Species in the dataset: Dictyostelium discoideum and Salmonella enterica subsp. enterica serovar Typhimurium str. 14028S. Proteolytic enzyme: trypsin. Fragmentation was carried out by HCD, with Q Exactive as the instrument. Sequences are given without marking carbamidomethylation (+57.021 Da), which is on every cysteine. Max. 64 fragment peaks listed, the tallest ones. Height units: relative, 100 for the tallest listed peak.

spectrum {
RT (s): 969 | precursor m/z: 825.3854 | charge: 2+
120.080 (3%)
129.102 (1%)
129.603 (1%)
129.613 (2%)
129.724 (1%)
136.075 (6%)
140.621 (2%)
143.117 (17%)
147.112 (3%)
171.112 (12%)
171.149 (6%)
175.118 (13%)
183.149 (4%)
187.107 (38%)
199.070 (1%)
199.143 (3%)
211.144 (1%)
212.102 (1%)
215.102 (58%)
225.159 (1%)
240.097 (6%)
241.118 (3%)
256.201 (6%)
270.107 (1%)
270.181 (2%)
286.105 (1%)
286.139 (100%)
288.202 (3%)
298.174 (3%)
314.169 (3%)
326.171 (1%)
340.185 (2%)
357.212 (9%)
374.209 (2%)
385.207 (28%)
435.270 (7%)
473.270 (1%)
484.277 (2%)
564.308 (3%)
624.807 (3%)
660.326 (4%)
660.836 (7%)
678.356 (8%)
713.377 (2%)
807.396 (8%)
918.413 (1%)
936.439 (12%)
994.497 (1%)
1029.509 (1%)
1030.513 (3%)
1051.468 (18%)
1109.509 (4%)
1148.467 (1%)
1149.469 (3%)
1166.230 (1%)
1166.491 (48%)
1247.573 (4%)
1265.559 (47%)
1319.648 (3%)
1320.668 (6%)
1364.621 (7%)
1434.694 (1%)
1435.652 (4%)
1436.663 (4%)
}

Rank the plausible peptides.
DVAVVDDEENEFIR
How sure: 99%

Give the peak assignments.
  175.118 y1
  288.202 y2
  435.270 y3
  564.308 y4
  678.356 y5
  807.396 y6
  936.439 y7
  1051.468 y8
  1166.491 y9
  1265.559 y10
  1364.621 y11
  1435.652 y12
  215.102 b2
  286.139 b3
  385.207 b4
  484.277 b5
  1149.469 y9-NH3
  187.107 a2
  357.212 a4
  143.117 internal VA-CO
  171.112 internal VA
  171.149 internal VV-CO
  199.143 internal VV
  270.181 internal VAV
  314.169 internal VVD
  120.080 immonium F
  1436.663 y12 M+1

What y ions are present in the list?
y1, y2, y3, y4, y5, y6, y7, y8, y9, y10, y11 and y12.